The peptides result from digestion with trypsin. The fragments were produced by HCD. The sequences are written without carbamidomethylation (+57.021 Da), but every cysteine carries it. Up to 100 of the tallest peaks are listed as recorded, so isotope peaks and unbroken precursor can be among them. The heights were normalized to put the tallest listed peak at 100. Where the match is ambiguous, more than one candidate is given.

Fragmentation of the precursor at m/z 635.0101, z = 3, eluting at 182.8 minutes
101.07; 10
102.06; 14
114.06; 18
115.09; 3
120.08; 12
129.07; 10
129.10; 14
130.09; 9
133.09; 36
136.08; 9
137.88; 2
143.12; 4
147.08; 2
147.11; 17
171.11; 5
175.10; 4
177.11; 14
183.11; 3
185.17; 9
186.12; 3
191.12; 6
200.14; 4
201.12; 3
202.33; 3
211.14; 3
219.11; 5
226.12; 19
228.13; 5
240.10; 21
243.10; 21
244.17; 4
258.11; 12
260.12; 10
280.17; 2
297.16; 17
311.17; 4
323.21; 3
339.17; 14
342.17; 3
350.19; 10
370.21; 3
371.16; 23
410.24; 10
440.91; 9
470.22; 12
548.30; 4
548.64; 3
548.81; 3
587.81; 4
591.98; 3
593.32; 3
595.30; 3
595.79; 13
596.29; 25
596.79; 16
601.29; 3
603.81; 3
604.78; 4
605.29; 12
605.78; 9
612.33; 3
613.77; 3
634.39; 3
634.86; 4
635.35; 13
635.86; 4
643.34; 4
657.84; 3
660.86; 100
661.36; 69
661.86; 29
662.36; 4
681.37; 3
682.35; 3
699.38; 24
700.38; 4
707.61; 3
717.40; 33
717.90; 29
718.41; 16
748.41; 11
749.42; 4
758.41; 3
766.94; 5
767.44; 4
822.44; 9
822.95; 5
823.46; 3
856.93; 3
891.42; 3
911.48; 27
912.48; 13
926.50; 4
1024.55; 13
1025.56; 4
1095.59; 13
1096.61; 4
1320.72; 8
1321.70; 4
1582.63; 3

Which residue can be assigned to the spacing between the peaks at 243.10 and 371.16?
The gap is 128.06, which matches glutamine (Q), residue mass 128.06.

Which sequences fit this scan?
[Acetyl]-AEQVLPQALYLSNMRK - confident, 99%

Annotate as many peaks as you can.
imm Q (101.07), imm E (102.06), b1 (114.06), y1-H2O (129.10), y1-NH3 (130.09), imm Y (136.08), y1 (147.11), internal LS-H2O (183.11), internal QV-CO (200.14), internal LS (201.12), internal LP (211.14), internal PQ (226.12), internal QV (228.13), internal EQ-H2O (240.10), b2 (243.10), internal EQ (258.11), internal PQA (297.16), b3 (371.16), internal LPQA (410.24), b4 (470.22), y4 (548.30), y10++ (612.33), y11++ (660.86), y11++ isotope (661.36), y11++ 2nd isotope (661.86), y11++ 3rd isotope (662.36), y12++ (717.40), y12++ isotope (717.90), y12++ 2nd isotope (718.41), y6 (748.41), y13++ (766.94), y13++ isotope (767.44), y14-NH3++ (822.44), y7 (911.48), y7 isotope (912.48), y8 (1024.55), y8 isotope (1025.56), y9 (1095.59), y11 (1320.72)

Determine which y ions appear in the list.
y1, y4, y6, y7, y8, y9, y10, y11, y12 and y13.

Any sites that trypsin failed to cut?
missed=1; after R15.